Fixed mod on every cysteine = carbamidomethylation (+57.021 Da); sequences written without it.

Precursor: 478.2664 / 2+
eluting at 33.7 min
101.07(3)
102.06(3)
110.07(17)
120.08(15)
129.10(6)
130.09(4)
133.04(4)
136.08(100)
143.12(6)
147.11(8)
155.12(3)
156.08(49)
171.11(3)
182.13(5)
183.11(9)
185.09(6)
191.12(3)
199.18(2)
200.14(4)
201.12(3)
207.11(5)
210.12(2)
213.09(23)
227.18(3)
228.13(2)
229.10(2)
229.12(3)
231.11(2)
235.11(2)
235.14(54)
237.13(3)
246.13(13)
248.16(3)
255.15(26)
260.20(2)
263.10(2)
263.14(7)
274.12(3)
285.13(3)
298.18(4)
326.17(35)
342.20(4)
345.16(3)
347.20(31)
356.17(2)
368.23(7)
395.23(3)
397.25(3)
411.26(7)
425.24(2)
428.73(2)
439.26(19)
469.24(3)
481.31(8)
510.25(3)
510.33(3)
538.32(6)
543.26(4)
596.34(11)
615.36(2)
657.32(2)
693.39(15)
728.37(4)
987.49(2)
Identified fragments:
ion	m/z
y1 +H	156.08
y2 +V	255.15
y3 +I	368.23
y4 +I	481.31
y5 +D	596.34
y6 +P	693.39
y6^2+	347.20
y7^2+ +Y	428.73
b2 +VY	263.14
y2-18	237.13
a2	235.14
internal PD-28	185.09
internal II-28	199.18
internal DI-28	201.12
internal PD	213.09
internal II	227.18
internal DI	229.12
internal PDI	326.17
internal DII	342.20
internal PDII	439.26
internal PDIIV	538.32
H immonium	110.07
Y immonium	136.08
Proposed peptide: VYPDIIVH, probability 0.99
Modified residues: none | Share of listed intensity explained: 73% | Backbone bonds with an ion: 7 of 7 | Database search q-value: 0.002 | Observed mass: 954.518 Da | Peptide ends: one end was not made by the enzyme | Residues whose order the peaks leave open: none

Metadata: The proteins were cleaved with trypsin. How were the spectra acquired? On Q Exactive HF, using HCD.